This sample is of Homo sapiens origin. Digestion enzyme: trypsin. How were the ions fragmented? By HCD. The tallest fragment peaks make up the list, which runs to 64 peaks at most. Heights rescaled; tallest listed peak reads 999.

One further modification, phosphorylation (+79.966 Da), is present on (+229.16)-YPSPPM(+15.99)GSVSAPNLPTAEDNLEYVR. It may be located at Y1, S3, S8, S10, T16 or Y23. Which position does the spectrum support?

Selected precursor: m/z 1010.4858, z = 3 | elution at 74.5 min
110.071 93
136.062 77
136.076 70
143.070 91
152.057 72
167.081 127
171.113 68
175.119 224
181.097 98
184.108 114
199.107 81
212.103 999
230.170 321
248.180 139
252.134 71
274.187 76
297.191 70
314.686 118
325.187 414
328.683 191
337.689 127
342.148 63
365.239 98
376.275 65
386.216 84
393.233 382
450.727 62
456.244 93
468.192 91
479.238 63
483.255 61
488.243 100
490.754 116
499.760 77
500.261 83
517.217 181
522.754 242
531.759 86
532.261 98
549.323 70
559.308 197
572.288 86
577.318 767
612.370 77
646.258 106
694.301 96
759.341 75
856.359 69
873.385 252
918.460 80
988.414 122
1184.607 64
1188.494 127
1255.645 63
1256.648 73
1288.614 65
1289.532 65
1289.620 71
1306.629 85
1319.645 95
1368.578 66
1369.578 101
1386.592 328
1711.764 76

Judged by y3 at 517.217, y6 at 873.385 and y9 at 1188.494, the fit is to Y23 and not to T16. Fits Y23, not S10: y3 at 517.217, y6 at 873.385 and y11 at 1386.592. Evidence: y3 at 517.217, y6 at 873.385 and y11 at 1386.592. Fits Y23. Does not fit S8. site: Y23 | peptide: (+229.16)-YPSPPM(+15.99)GSVSAPNLPTAEDNLEY(+79.97)VR.

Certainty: 0.90
Peak labels:
y1: 175.119
y2: 274.187
y3: 517.217
y4: 646.258
y5: 759.341
y6: 873.385
y7: 988.414
y9: 1188.494
y10: 1289.532
y11: 1386.592
b1: 393.233
b3: 577.318
b6: 918.460
b11: 1319.645
y6-NH3: 856.359
y11-H2O: 1368.578
b3-H2O: 559.308
b10-CH4SO: 1184.607
b11-CH4SO: 1255.645
a1: 365.239
a3: 549.323
PNL internal: 325.187
PPM(+15.99) internal: 342.148
imm(Y): 136.076
cleaved tag: 230.170
b11-CH4SO iso1: 1256.648
y11-H2O iso1: 1369.578